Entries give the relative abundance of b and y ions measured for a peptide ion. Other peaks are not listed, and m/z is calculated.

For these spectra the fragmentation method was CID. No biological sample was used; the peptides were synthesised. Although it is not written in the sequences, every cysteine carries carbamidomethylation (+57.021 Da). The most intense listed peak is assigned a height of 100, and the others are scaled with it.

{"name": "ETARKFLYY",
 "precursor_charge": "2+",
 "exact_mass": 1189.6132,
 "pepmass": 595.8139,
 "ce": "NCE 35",
 "ions": [[182.08, 2, "y1"], [345.14, 31, "y2"], [367.20, 1, "b6++"], [423.75, 2, "b7++"], [458.23, 4, "y3"], [480.77, 3, "y7++"], [505.28, 23, "b8++"], [531.29, 24, "y8++"], [586.33, 100, "b5"], [733.39, 12, "y5"], [846.48, 38, "b7"], [960.53, 2, "y7"], [1009.55, 4, "b8"]]}

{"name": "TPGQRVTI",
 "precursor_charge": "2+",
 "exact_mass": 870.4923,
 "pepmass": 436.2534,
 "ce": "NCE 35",
 "ions": [[132.10, 2, "y1"], [199.11, 11, "b2"], [233.15, 10, "y2"], [256.13, 2, "b3"], [320.18, 8, "b6++"], [332.22, 1, "y3"], [337.20, 7, "y6++"], [370.71, 31, "b7++"], [384.19, 4, "b4"], [385.73, 100, "y7++"], [488.32, 7, "y4"], [540.29, 3, "b5"], [616.38, 6, "y5"], [639.36, 14, "b6"], [673.40, 36, "y6"], [740.40, 8, "b7"], [770.45, 4, "y7"]]}

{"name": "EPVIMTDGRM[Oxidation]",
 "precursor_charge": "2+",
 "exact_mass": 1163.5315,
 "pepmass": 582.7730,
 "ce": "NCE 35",
 "ions": [[166.05, 1, "y1"], [322.15, 2, "y2"], [326.17, 1, "b3"], [363.65, 2, "y6++"], [379.18, 19, "y3"], [420.19, 14, "y7++"], [439.26, 4, "b4"], [469.73, 5, "y8++"], [494.20, 28, "y4"], [500.25, 2, "b9++"], [518.25, 4, "y9++"], [570.30, 7, "b5"], [595.25, 95, "y5"], [671.34, 2, "b6"], [726.29, 100, "y6"], [786.37, 3, "b7"], [839.38, 26, "y7"], [938.44, 2, "y8"], [999.49, 2, "b9"]]}

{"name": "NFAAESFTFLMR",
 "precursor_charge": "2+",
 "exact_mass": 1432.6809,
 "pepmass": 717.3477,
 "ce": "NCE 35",
 "ions": [[262.12, 34, "b2"], [306.16, 15, "y2"], [333.16, 49, "b3"], [404.19, 25, "b4"], [419.24, 25, "y3"], [451.23, 1, "y7++"], [515.75, 5, "y8++"], [533.24, 39, "b5"], [551.27, 2, "y9++"], [566.31, 38, "y4"], [586.79, 14, "y10++"], [620.27, 36, "b6"], [660.33, 14, "y11++"], [667.36, 73, "y5"], [767.34, 22, "b7"], [814.43, 92, "y6"], [868.38, 18, "b8"], [901.46, 100, "y7"], [1015.45, 6, "b9"], [1030.50, 73, "y8"], [1101.54, 72, "y9"], [1128.54, 16, "b10"], [1172.58, 84, "y10"], [1259.58, 14, "b11"]]}